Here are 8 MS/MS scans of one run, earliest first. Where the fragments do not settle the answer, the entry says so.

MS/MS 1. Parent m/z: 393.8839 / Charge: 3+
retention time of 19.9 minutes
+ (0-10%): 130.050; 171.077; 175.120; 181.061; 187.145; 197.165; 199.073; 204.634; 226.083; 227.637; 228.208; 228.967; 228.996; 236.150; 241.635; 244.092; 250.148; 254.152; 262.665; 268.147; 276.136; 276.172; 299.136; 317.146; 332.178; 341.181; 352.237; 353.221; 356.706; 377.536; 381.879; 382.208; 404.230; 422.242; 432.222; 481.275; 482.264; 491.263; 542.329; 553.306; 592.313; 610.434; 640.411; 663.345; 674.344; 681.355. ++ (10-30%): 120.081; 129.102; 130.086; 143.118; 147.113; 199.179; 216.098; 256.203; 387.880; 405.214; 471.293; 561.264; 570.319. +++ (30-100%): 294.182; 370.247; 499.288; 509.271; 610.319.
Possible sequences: {"K(+14.02)INEATSQFK": "highly likely"}
Molecular formula: C52H86N14O17 | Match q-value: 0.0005 | Measured neutral mass: 1178.630 Da
Identified fragments:
mz,ion
120.081,imm. F
129.102,y1-H2O
130.086,y1-NH3
147.113,y1
216.098,int. SQ
226.083,int. NE-H2O
228.208,a2
241.635,b4-NH3++
244.092,int. NE
250.148,b4++
256.203,b2
276.136,int. QF
276.172,y2-H2O
294.182,y2
299.136,int. TSQ-H2O
317.146,int. TSQ
332.178,y6-H2O++
341.181,y6++
352.237,b3-H2O
353.221,b3-NH3
370.247,b3
387.880,precursor-H2O+++
404.230,y3-H2O
405.214,y3-NH3
422.242,y3
471.293,a4
481.275,b4-H2O
482.264,b4-NH3
491.263,y4-H2O
499.288,b4
509.271,y4
542.329,a5
570.319,b5
592.313,y5-H2O
610.319,y5
663.345,y6-H2O
681.355,y6

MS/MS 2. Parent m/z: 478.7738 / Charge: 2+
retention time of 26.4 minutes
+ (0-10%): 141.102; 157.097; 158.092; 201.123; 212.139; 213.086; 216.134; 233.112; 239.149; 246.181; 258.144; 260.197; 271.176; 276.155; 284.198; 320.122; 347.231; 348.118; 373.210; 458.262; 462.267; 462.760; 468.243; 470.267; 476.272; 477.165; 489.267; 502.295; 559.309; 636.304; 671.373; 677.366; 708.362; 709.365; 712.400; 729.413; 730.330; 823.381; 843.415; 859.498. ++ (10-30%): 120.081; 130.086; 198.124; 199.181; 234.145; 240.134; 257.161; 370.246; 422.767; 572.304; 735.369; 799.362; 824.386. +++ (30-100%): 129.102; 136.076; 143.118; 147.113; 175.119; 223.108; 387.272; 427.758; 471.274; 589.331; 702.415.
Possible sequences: unassigned
Measured neutral mass: 955.533 Da

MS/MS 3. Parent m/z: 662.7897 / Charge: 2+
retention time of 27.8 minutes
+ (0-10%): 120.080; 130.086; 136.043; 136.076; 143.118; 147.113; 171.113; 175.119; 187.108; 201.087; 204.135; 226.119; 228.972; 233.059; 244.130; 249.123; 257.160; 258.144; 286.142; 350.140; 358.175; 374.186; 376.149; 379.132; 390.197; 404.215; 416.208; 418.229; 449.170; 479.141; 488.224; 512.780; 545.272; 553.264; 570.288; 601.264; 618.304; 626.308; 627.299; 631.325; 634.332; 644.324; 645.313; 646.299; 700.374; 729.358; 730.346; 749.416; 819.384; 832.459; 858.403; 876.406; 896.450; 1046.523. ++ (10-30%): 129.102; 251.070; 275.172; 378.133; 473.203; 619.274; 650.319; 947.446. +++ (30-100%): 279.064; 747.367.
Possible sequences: {"M(+31.99)DVAEPPYDQK": "highly likely"}
Molecular formula: C56H85N13O22S | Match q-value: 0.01 | Measured neutral mass: 1323.565 Da
Identified fragments:
mz,ion
129.102,y1-H2O
130.086,y1-NH3
136.043,a1
136.076,imm. Y
143.118,int. VA-CO
147.113,y1
171.113,int. VA
201.087,int. AE
251.070,a2
257.160,y2-H2O
258.144,y2-NH3
275.172,y2
279.064,b2
286.142,int. DVA
350.140,a3
358.175,int. PPY
374.186,y6++
376.149,int. PYD
378.133,b3
390.197,y3
449.170,b4
473.203,int. PPYD
553.264,y4
601.264,int. PPYDQ
650.319,y5
729.358,y6-H2O
730.346,y6-NH3
747.367,y6
858.403,y7-H2O
876.406,y7
947.446,y8
1046.523,y9

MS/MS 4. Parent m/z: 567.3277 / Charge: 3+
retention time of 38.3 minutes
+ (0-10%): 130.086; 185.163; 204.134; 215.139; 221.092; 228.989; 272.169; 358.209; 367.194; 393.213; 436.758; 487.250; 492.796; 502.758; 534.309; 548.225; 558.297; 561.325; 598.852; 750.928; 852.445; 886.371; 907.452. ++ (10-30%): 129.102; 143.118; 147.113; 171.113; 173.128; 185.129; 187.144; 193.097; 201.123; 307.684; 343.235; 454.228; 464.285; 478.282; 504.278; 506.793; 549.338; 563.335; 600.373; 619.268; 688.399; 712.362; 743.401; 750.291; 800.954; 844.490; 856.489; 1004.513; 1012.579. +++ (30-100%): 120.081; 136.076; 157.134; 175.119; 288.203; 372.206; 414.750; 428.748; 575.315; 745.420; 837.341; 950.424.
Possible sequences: {"VTK(+14.02)RDELVGLASEIR": "about even", "VTKRD(+14.02)ELVGLASEIR": "less likely", "VTKR(+14.02)DELVGLASEIR": "less likely"}
The peaks do not settle the modification site.
Measured neutral mass: 1698.961 Da
Identified fragments, assuming the first:
mz,ion
143.118,int. GL-CO
157.134,int. LA-CO
171.113,int. GL
173.128,a2
175.119,y1
185.129,int. LA
201.123,b2
288.203,y2
307.684,b5++
343.235,b3
372.206,b6++
428.748,b7++
478.282,b8++
487.250,y4-NH3
504.278,y4
506.793,b9++
534.309,y14+++
561.325,precursor-H2O+++
563.335,b10++
575.315,y5
598.852,b11++
688.399,y6
743.401,b6
745.420,y7
800.954,y14++
844.490,y8
856.489,b7
1012.579,b9

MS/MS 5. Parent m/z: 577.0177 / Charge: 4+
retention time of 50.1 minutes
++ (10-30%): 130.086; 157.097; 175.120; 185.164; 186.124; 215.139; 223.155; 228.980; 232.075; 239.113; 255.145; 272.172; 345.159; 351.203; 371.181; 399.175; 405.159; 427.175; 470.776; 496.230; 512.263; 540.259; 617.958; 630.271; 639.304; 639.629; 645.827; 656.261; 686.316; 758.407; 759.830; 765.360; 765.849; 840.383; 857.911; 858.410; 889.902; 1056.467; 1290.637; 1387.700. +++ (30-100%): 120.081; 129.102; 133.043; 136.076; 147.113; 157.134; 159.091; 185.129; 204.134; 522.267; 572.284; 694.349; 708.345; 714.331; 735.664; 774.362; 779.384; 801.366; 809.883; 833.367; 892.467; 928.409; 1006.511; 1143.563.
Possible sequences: {"VGMTHIFM(+15.99)IDEDRSSSMFGK as its M+1 isotope": "highly likely"}
Molecular formula: C98H154N26O32S3 | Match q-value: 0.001 | Measured neutral mass: 2304.042 Da (M+1 peak)
Identified fragments:
mz,ion
120.081,imm. F
129.102,a2
130.086,y1-NH3
147.113,y1
157.097,b2
186.124,y2-H2O
204.134,y2
351.203,y3
427.175,int. GMTH
686.316,y12++
735.664,y19+++
759.830,y13++
801.366,y14-CH4SO++
833.367,y14++
857.911,y15-CH4SO++
858.410,y15-CH4SO++ isotope
889.902,y15++

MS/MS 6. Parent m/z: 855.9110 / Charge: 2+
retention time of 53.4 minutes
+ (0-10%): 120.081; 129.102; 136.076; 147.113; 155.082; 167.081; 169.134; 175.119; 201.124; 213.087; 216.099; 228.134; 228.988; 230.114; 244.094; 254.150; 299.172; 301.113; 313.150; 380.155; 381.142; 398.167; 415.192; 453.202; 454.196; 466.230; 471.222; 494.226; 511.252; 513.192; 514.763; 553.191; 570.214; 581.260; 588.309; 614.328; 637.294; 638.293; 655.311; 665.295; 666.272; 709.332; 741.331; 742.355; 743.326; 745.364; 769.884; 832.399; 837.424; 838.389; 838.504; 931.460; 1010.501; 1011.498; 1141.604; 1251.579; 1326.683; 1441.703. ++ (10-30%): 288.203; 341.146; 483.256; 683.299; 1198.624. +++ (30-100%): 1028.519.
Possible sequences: {"GDPDQGIPVSMGGPN(+0.98)LR": "almost certain"}
Molecular formula: C71H115N21O26S | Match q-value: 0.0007 | Measured neutral mass: 1709.807 Da
Identified fragments:
mz,ion
155.082,int. GP
175.119,y1
213.087,int. DP
216.099,int. DQ-CO
244.094,int. DQ
288.203,y2
299.172,int. QGI
301.113,int. DQG
341.146,int. PDQ
398.167,int. PDQG
483.256,y4-NH3
511.252,int. PDQGI
513.192,b5
514.763,y10++
553.191,b6-NH3
570.214,b6
614.328,y6
665.295,b7-H2O
666.272,b7-NH3
683.299,b7
745.364,y7
769.884,y15++
832.399,y8
931.460,y9
1010.501,y10-H2O
1011.498,y10-NH3
1028.519,y10
1141.604,y11
1198.624,y12
1326.683,y13
1441.703,y14

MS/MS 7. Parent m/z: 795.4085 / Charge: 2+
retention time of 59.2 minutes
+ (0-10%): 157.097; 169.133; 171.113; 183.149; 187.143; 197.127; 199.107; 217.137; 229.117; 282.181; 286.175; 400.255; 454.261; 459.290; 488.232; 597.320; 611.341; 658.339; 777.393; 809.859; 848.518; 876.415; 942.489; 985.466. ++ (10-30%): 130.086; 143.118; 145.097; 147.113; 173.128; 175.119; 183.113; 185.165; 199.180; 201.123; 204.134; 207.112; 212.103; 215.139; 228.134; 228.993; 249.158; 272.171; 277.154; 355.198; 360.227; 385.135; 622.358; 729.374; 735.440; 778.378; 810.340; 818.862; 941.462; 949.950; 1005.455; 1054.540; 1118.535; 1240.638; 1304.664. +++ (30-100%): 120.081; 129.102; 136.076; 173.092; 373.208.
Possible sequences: unknown
Measured neutral mass: 1588.802 Da

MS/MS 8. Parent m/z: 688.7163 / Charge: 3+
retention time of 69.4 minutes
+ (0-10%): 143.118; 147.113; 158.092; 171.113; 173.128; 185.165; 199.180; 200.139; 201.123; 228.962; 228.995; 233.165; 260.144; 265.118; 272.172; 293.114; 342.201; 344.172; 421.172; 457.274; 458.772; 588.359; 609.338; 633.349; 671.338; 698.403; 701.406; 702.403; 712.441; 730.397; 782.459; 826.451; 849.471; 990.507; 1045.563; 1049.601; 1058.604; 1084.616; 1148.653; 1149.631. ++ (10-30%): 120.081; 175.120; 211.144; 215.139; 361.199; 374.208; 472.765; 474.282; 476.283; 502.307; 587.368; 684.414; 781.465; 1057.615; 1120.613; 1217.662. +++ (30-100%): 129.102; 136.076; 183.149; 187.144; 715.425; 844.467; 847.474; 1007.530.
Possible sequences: {"ALM(+15.99)K(+14.02)PLYPIYEQILWR": "more likely than not"}
Measured neutral mass: 2063.127 Da
Identified fragments:
mz,ion
136.076,imm. Y
158.092,y1-NH3
175.120,y1
183.149,int. PL-CO
211.144,int. PL
265.118,int. YE-CO
293.114,int. YE
344.172,y2-NH3
361.199,y2
374.208,int. PLY
421.172,int. YEQ
472.765,b8++
474.282,b4
587.368,y4
609.338,y9++
684.414,b6
698.403,y5-NH3
715.425,y5
730.397,b12-H2O++
826.451,y6-H2O
844.467,y6
847.474,b7
990.507,y7-NH3
1007.530,y7
1057.615,b9
1120.613,y8
1217.662,y9

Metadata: Conditions of this sample: organism: Metallosphaera javensis; material: whole cells; treatment: none (host monoculture). The protease here was trypsin. The fragmentation method was HCD, and the measurements were made on Orbitrap Exploris 480.